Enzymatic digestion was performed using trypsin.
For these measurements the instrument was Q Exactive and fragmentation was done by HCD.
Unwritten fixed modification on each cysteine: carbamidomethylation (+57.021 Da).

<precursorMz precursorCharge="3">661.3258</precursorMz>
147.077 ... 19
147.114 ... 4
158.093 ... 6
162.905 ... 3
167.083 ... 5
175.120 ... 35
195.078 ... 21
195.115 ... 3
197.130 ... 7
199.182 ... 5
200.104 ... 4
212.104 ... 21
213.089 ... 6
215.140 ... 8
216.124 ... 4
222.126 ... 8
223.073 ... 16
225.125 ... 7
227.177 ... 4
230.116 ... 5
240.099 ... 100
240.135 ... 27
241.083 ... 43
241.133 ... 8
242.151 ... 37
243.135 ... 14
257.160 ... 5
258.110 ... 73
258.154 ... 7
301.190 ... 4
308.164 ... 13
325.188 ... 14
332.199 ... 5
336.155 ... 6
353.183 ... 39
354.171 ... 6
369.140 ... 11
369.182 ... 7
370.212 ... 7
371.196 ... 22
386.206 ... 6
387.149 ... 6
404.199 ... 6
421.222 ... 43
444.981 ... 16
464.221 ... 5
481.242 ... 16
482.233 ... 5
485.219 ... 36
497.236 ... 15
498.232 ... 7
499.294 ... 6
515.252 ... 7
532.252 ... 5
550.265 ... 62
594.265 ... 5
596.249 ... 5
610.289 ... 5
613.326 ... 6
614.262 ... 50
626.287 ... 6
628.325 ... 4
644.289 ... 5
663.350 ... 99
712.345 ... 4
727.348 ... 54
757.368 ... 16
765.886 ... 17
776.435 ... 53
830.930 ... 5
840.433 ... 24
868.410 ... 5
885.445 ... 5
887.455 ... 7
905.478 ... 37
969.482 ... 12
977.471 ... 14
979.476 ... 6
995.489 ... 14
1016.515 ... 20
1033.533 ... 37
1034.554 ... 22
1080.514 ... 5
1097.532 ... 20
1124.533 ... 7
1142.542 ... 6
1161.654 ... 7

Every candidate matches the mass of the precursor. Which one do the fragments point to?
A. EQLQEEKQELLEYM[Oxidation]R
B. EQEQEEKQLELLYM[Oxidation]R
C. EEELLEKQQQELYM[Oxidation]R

A, peptide EQLQEEKQELLEYM[Oxidation]R.

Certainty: high, 99%
Ions assigned:
240.099  b2-18
663.350  y5-64
258.110  b2
550.265  y4-64
727.348  y5
776.435  y6-64
614.262  y4
421.222  y3-64
241.083  b2-17
353.183  b3-18
1033.533  y8-64
242.151  internal QL
905.478  y7-64
485.219  y3
175.120  y1
840.433  y6
371.196  b3
1097.532  y8
481.242  b4-18
995.489  b8-18
243.135  internal EL
969.482  y7
215.140  internal EL-28
225.125  internal EL-18
1124.533  b9-18
515.252  internal QEEK
370.212  internal QLQ
354.171  b3-17
499.294  internal KQEL
1142.542  b9
158.093  y1-17
613.326  y9(2+)
386.206  internal EKQ
610.289  b5-18
482.233  b4-17
1080.514  y8-17
199.182  internal LL-28
885.445  b7
868.410  b7-17
257.160  internal KQ
230.116  a2
596.249  y4-18
628.325  b10(2+)
227.177  internal LL